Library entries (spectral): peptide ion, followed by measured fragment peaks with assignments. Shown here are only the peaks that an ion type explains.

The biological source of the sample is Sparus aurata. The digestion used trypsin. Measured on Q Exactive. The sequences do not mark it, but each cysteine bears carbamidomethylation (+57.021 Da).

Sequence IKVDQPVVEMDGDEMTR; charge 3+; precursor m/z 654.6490
343.196/5688 int KVD
518.238/2613 y4-H2O
536.248/3632 y4
584.340/4157 b5
651.272/2606 y5
708.297/9761 y6
823.324/9999 y7
954.366/4138 y8
1083.409/4292 y9
1182.471/2904 y10
Confidence: 99%